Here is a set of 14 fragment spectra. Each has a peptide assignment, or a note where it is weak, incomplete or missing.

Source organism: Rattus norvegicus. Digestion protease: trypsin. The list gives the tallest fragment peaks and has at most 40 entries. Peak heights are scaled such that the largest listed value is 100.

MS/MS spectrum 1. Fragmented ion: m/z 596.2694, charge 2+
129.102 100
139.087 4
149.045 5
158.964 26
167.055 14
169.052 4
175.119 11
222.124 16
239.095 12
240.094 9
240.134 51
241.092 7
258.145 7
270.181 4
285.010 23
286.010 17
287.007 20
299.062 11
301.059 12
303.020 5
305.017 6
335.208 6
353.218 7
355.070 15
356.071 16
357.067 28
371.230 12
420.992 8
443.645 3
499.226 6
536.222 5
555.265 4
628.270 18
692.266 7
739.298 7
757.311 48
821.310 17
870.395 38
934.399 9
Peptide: EKIEEN[-17.0265]GSM[+15.9949]R 70%
Observed mass: 1190.524 Da
Ions assigned:
129.102 100 unassigned
139.087 4 unassigned
149.045 5 unassigned
158.964 26 unassigned
167.055 14 unassigned
169.052 4 unassigned
175.119 11 y1
222.124 16 unassigned
239.095 12 unassigned
240.094 9 unassigned
240.134 51 b2-H2O
241.092 7 unassigned
258.145 7 b2
270.181 4 unassigned
285.010 23 unassigned
286.010 17 unassigned
287.007 20 unassigned
299.062 11 unassigned
301.059 12 unassigned
303.020 5 unassigned
305.017 6 unassigned
335.208 6 unassigned
353.218 7 b3-H2O
355.070 15 unassigned
356.071 16 unassigned
357.067 28 unassigned
371.230 12 b3
420.992 8 unassigned
443.645 3 unassigned
499.226 6 y5-CH4SO
536.222 5 unassigned
555.265 4 unassigned
628.270 18 y6-CH4SO
692.266 7 y6
739.298 7 unassigned
757.311 48 y7-CH4SO
821.310 17 y7
870.395 38 b8
934.399 9 y8

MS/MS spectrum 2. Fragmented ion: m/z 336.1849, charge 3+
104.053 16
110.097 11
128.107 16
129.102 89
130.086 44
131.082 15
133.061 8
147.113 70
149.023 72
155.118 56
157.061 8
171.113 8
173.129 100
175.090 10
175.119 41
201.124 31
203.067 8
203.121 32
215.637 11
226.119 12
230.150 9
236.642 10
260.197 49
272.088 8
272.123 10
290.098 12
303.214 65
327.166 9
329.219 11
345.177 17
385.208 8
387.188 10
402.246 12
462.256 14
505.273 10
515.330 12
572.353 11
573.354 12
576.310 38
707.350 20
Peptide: SIVMASDKR 95%
Mods: none
Mass error: +5.1 ppm
Intensity explained: 34%
Observed mass: 1005.533 Da
Order not fixed by the main ion series: S1-I2, S6-D7
Ions assigned:
104.053 16 imm(M)
110.097 11 unassigned
128.107 16 unassigned
129.102 89 unassigned
130.086 44 unassigned
131.082 15 unassigned
133.061 8 unassigned
147.113 70 unassigned
149.023 72 unassigned
155.118 56 unassigned
157.061 8 unassigned
171.113 8 unassigned
173.129 100 a2
175.090 10 unassigned
175.119 41 y1
201.124 31 b2
203.067 8 unassigned
203.121 32 unassigned
215.637 11 unassigned
226.119 12 unassigned
230.150 9 unassigned
236.642 10 unassigned
260.197 49 unassigned
272.088 8 unassigned
272.123 10 unassigned
290.098 12 unassigned
303.214 65 y2
327.166 9 unassigned
329.219 11 unassigned
345.177 17 y6-H2O^2+
385.208 8 unassigned
387.188 10 unassigned
402.246 12 unassigned
462.256 14 unassigned
505.273 10 y4
515.330 12 unassigned
572.353 11 unassigned
573.354 12 unassigned
576.310 38 y5
707.350 20 y6

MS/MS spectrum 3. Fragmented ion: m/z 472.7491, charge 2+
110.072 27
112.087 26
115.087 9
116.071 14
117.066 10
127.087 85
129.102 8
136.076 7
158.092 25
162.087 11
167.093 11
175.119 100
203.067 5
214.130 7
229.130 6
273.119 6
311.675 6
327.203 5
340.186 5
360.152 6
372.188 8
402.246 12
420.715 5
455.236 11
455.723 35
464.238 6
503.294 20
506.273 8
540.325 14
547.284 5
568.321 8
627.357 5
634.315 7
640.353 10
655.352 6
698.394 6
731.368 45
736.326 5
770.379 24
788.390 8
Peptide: [+57.0215]-RPSGISDR 85%
Mods: carbamidomethylation on the N-terminus
Mass error: +0.1 ppm
Intensity explained: 49%
Observed mass: 943.484 Da
Order not fixed by the main ion series: none
Ions assigned:
110.072 27 unassigned
112.087 26 imm(R-NH3)
115.087 9 unassigned
116.071 14 unassigned
117.066 10 unassigned
127.087 85 unassigned
129.102 8 unassigned
136.076 7 unassigned
158.092 25 y1-NH3
162.087 11 unassigned
167.093 11 unassigned
175.119 100 y1
203.067 5 internal SD
214.130 7 b1
229.130 6 unassigned
273.119 6 y2-NH3
311.675 6 unassigned
327.203 5 unassigned
340.186 5 unassigned
360.152 6 y3-NH3
372.188 8 unassigned
402.246 12 unassigned
420.715 5 unassigned
455.236 11 b4
455.723 35 unassigned
464.238 6 precursor-NH3^2+
503.294 20 unassigned
506.273 8 unassigned
540.325 14 a5
547.284 5 y5
568.321 8 b5
627.357 5 a6
634.315 7 y6
640.353 10 unassigned
655.352 6 b6
698.394 6 unassigned
731.368 45 y7
736.326 5 unassigned
770.379 24 b7
788.390 8 unassigned

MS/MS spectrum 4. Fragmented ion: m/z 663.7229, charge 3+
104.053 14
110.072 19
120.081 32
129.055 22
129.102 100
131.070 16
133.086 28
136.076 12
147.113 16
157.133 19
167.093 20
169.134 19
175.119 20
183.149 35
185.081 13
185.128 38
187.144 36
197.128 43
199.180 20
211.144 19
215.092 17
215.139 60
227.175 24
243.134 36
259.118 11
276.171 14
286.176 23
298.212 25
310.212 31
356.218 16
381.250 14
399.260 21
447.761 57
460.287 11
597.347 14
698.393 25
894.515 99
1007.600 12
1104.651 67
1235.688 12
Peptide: ITIALLEMPLPVTHSVVR 99%
Mods: none
Mass error: -1.2 ppm
Intensity explained: 72%
Observed mass: 1988.147 Da
Order not fixed by the main ion series: I1-T2, I3-A4, L5-E7, P11-V12, S15-V17
Ions assigned:
104.053 14 imm(M)
110.072 19 imm(H)
120.081 32 unassigned
129.055 22 unassigned
129.102 100 unassigned
131.070 16 unassigned
133.086 28 unassigned
136.076 12 unassigned
147.113 16 unassigned
157.133 19 internal IA-CO
167.093 20 unassigned
169.134 19 unassigned
175.119 20 y1
183.149 35 internal PL-CO
185.081 13 unassigned
185.128 38 internal IA
187.144 36 a2
197.128 43 b2-H2O
199.180 20 internal LL-CO
211.144 19 internal PL
215.092 17 unassigned
215.139 60 b2
227.175 24 internal LL
243.134 36 internal LE
259.118 11 unassigned
276.171 14 unassigned
286.176 23 internal TIA
298.212 25 internal IAL
310.212 31 b3-H2O
356.218 16 internal LLE
381.250 14 b4-H2O
399.260 21 b4
447.761 57 y8^2+
460.287 11 y4
597.347 14 y5
698.393 25 y6
894.515 99 y8
1007.600 12 y9
1104.651 67 y10
1235.688 12 y11

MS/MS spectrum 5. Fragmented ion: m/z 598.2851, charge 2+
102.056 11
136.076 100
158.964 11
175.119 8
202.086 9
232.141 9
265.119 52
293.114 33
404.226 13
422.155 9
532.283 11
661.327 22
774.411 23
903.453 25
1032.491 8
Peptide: YEELQ[+0.9840]QTAGR 90%; alternatively YEELQQ[+0.9840]TAGR 5%
Mods: deamidation on Q5
Mass error: +3.3 ppm
Intensity explained: 94%
Observed mass: 1194.556 Da
Order not fixed by the main ion series: T7-A8
Ions assigned, assuming the first:
102.056 11 imm(E)
136.076 100 imm(Y)
158.964 11 unassigned
175.119 8 y1
202.086 9 unassigned
232.141 9 y2
265.119 52 a2
293.114 33 b2
404.226 13 y4
422.155 9 b3
532.283 11 y5
661.327 22 y6
774.411 23 y7
903.453 25 y8
1032.491 8 y9

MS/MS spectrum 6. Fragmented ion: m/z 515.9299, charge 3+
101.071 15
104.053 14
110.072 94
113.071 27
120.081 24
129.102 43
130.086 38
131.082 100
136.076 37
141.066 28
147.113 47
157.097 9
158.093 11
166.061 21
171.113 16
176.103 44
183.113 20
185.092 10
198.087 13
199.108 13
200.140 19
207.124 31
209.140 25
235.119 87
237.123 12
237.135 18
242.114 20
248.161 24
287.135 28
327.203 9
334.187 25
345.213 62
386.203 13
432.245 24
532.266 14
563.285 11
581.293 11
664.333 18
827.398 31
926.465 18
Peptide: [+57.0215]-TQVPHVYTMSPTK 75%
Observed mass: 1544.768 Da
Ions assigned:
101.071 15 imm(Q)
104.053 14 imm(M)
110.072 94 imm(H)
113.071 27 unassigned
120.081 24 unassigned
129.102 43 y1-H2O
130.086 38 y1-NH3
131.082 100 a1
136.076 37 imm(Y)
141.066 28 unassigned
147.113 47 y1
157.097 9 internal SP-CO
158.093 11 unassigned
166.061 21 unassigned
171.113 16 internal PT-CO
176.103 44 unassigned
183.113 20 unassigned
185.092 10 internal SP
198.087 13 unassigned
199.108 13 internal PT
200.140 19 unassigned
207.124 31 internal PH-CO
209.140 25 internal HV-CO
235.119 87 internal PH
237.123 12 unassigned
237.135 18 internal HV
242.114 20 unassigned
248.161 24 y2
287.135 28 b2
327.203 9 y3-H2O
334.187 25 internal VPH
345.213 62 y3
386.203 13 b3
432.245 24 y4
532.266 14 y9^2+
563.285 11 y5
581.293 11 unassigned
664.333 18 y6
827.398 31 y7
926.465 18 y8

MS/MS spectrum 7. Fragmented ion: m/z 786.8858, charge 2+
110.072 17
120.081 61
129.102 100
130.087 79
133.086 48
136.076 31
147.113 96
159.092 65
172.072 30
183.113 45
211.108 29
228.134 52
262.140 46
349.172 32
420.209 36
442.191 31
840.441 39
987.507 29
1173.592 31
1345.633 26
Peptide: no confident match
Observed mass: 1571.757 Da

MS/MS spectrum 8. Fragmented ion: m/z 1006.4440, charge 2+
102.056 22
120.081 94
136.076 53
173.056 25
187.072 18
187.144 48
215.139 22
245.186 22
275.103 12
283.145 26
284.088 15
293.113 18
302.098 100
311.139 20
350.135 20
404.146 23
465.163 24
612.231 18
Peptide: DGEYFVEYDGENTFTIL 90%
Mods: none
Mass error: -0.0 ppm
Intensity explained: 96%
Observed mass: 2010.873 Da
Order not fixed by the main ion series: D1-G2, V6-T15
Ions assigned:
102.056 22 imm(E)
120.081 94 imm(F)
136.076 53 imm(Y)
173.056 25 b2
187.072 18 internal GE
187.144 48 internal TI-CO
215.139 22 internal TI
245.186 22 y2
275.103 12 internal EY-H2O
283.145 26 internal YF-CO
284.088 15 b3-H2O
293.113 18 internal EY
302.098 100 b3
311.139 20 internal YF
350.135 20 internal GEY
404.146 23 unassigned
465.163 24 b4
612.231 18 b5

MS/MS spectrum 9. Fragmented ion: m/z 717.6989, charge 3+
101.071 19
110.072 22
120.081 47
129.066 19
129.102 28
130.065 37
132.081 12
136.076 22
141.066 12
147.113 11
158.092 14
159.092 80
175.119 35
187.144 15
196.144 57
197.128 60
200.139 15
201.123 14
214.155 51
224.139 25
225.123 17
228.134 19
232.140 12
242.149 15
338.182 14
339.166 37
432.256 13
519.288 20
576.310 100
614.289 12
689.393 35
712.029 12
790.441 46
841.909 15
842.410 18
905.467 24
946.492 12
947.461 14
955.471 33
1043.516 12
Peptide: QLNLNLLDNWDTLGSTVGR and a sodium ion in place of a proton (+21.982 Da), position not fixed by the fragments 90%
Observed mass: 2150.075 Da
Ions assigned:
101.071 19 a1
110.072 22 unassigned
120.081 47 unassigned
129.066 19 unassigned
129.102 28 unassigned
130.065 37 unassigned
132.081 12 unassigned
136.076 22 unassigned
141.066 12 unassigned
147.113 11 unassigned
158.092 14 y1-NH3
159.092 80 imm(W)
175.119 35 y1
187.144 15 unassigned
196.144 57 unassigned
197.128 60 unassigned
200.139 15 internal LN-CO
201.123 14 internal TV
214.155 51 a2
224.139 25 b2-H2O
225.123 17 b2-NH3
228.134 19 internal LN
232.140 12 y2
242.149 15 b2
338.182 14 b3-H2O
339.166 37 b3-NH3
432.256 13 y4
519.288 20 y5
576.310 100 y6
614.289 12 unassigned
689.393 35 y7
712.029 12 precursor-NH3^3+
790.441 46 y8
841.909 15 y15^2+
842.410 18 y15^2+ M+1
905.467 24 y9
946.492 12 b8
947.461 14 unassigned
955.471 33 y17^2+
1043.516 12 b9-NH3

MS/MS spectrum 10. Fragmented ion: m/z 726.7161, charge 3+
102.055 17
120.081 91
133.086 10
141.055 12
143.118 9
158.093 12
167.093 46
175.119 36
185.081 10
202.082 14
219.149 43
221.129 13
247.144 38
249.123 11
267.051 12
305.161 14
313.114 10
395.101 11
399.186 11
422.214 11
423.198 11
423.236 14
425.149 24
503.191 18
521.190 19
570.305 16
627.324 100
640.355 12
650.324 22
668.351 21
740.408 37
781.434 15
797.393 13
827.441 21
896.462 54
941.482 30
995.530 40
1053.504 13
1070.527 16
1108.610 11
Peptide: VFVQH[+57.0215]IDVLENSLGFTFR 70%
Observed mass: 2177.126 Da
Ions assigned:
102.055 17 imm(E)
120.081 91 imm(F)
133.086 10 unassigned
141.055 12 unassigned
143.118 9 unassigned
158.093 12 y1-NH3
167.093 46 unassigned
175.119 36 y1
185.081 10 unassigned
202.082 14 internal NS
219.149 43 a2
221.129 13 internal FT-CO
247.144 38 b2
249.123 11 internal FT
267.051 12 unassigned
305.161 14 y2-NH3
313.114 10 unassigned
395.101 11 unassigned
399.186 11 unassigned
422.214 11 internal VQH[+57.0215]
423.198 11 internal H[+57.0215]ID
423.236 14 y3
425.149 24 unassigned
503.191 18 unassigned
521.190 19 unassigned
570.305 16 y4
627.324 100 y5
640.355 12 a5
650.324 22 unassigned
668.351 21 b5
740.408 37 y6
781.434 15 b6
797.393 13 unassigned
827.441 21 y7
896.462 54 b7
941.482 30 y8
995.530 40 b8
1053.504 13 y9-NH3
1070.527 16 y9
1108.610 11 b9

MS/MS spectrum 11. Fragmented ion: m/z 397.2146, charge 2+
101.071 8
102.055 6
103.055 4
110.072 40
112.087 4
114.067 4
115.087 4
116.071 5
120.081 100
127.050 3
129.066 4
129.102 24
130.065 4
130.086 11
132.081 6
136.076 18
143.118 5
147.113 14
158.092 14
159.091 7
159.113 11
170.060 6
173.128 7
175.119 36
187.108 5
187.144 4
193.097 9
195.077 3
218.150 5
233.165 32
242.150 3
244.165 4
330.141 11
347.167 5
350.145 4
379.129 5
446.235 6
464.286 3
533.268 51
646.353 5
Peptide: FISVGDR 99%
Mods: none
Mass error: +2.1 ppm
Intensity explained: 56%
Observed mass: 792.415 Da
Order not fixed by the main ion series: G5-D6
Ions assigned:
101.071 8 unassigned
102.055 6 unassigned
103.055 4 unassigned
110.072 40 unassigned
112.087 4 imm(R-NH3)
114.067 4 unassigned
115.087 4 unassigned
116.071 5 unassigned
120.081 100 imm(F)
127.050 3 unassigned
129.066 4 unassigned
129.102 24 unassigned
130.065 4 unassigned
130.086 11 unassigned
132.081 6 unassigned
136.076 18 unassigned
143.118 5 unassigned
147.113 14 unassigned
158.092 14 y1-NH3
159.091 7 unassigned
159.113 11 internal SV-CO
170.060 6 unassigned
173.128 7 unassigned
175.119 36 y1
187.108 5 internal SV
187.144 4 unassigned
193.097 9 unassigned
195.077 3 unassigned
218.150 5 unassigned
233.165 32 a2
242.150 3 unassigned
244.165 4 unassigned
330.141 11 y3-NH3
347.167 5 y3
350.145 4 unassigned
379.129 5 unassigned
446.235 6 y4
464.286 3 unassigned
533.268 51 y5
646.353 5 y6

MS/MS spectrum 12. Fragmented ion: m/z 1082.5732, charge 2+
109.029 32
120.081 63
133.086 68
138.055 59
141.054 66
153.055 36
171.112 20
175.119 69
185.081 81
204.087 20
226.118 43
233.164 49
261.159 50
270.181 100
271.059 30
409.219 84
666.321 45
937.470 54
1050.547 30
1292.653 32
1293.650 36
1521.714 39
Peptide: LGVLFLNDNQLTAVAADSFR 90%
Mods: none
Mass error: -0.3 ppm
Intensity explained: 61%
Observed mass: 2163.132 Da
Order not fixed by the main ion series: L1-G2, L4-L6, N7-D8, N9-Q10, T12-V14, A15-D17, S18-F19
Ions assigned:
109.029 32 unassigned
120.081 63 imm(F)
133.086 68 unassigned
138.055 59 unassigned
141.054 66 unassigned
153.055 36 unassigned
171.112 20 b2
175.119 69 y1
185.081 81 unassigned
204.087 20 unassigned
226.118 43 unassigned
233.164 49 internal LF-CO
261.159 50 internal LF
270.181 100 b3
271.059 30 unassigned
409.219 84 y3
666.321 45 y6
937.470 54 y9
1050.547 30 y10
1292.653 32 y12
1293.650 36 y12 M+1
1521.714 39 y14

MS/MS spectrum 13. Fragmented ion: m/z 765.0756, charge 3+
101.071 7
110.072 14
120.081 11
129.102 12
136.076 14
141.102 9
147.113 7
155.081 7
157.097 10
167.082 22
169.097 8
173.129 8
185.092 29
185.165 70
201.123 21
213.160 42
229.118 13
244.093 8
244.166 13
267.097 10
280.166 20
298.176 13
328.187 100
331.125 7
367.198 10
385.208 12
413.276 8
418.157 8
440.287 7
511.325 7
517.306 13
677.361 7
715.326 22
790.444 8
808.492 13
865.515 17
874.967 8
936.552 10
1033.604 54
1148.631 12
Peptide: no reliable match
Observed mass: 2292.205 Da

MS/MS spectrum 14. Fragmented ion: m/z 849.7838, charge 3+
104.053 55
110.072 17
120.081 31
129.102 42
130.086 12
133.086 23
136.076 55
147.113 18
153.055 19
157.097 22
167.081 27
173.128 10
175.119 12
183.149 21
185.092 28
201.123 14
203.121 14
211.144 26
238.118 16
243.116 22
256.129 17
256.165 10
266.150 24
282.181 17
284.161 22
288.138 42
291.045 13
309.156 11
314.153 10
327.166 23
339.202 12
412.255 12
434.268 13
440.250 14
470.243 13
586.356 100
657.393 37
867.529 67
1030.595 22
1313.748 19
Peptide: GVMVTVSSAETTAPSVYPLAPGTALK 90%
Mods: none
Mass error: -0.2 ppm
Intensity explained: 80%
Observed mass: 2546.330 Da
Order not fixed by the main ion series: G1-V2, V4-A13, P14-V16, P18-L19, P21-L25
Ions assigned:
104.053 55 imm(M)
110.072 17 unassigned
120.081 31 unassigned
129.102 42 a2
130.086 12 y1-NH3
133.086 23 unassigned
136.076 55 imm(Y)
147.113 18 y1
153.055 19 unassigned
157.097 22 b2
167.081 27 internal PS-H2O
173.128 10 internal VT-CO
175.119 12 unassigned
183.149 21 internal PL-CO
185.092 28 internal PS
201.123 14 internal VT
203.121 14 unassigned
211.144 26 internal PL
238.118 16 internal APS-H2O
243.116 22 unassigned
256.129 17 internal APS
256.165 10 unassigned
266.150 24 internal PSV-H2O
282.181 17 internal PLA
284.161 22 internal PSV
288.138 42 b3
291.045 13 unassigned
309.156 11 unassigned
314.153 10 unassigned
327.166 23 internal APGT
339.202 12 internal LAPG
412.255 12 unassigned
434.268 13 y9^2+
440.250 14 internal PGTAL
470.243 13 b5-H2O
586.356 100 y6
657.393 37 y7
867.529 67 y9
1030.595 22 y10
1313.748 19 y13